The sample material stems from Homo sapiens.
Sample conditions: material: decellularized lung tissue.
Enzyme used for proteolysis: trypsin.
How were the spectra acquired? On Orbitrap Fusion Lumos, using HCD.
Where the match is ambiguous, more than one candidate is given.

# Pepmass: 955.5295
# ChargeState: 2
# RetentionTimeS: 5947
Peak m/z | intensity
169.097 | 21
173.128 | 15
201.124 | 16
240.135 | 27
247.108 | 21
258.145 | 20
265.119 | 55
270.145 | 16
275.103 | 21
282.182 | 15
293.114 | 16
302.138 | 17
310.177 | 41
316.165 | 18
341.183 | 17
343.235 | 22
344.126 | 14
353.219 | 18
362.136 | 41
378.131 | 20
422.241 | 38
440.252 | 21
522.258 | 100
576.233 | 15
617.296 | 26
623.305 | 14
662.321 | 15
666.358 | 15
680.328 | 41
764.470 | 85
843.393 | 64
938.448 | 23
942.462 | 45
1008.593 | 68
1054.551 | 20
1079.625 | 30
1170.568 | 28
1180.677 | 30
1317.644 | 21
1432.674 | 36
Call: PAFTAELTAPFPPVGAPVK (0.90)
Molecular formula: C92H140N20O24
Calculated mass: 1909.0349 Da
Explained intensity: 31%
Backbone bonds with an ion: 8 of 18
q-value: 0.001
Neutral mass: 1909.044 Da
Cleavage: one end was not made by the enzyme
Order taken from the database: P1-A2, T4-E6, P10-F11, P12-A16, P17-K19
Fragment ions: y8 at 764.470; y10 at 1008.593; int. PPVGA at 422.241; y12 at 1180.677; y11 at 1079.625; b6 at 617.296; y3 at 343.235; b2 at 169.097; b3 at 316.165; int. TAE at 302.138; int. TAP at 270.145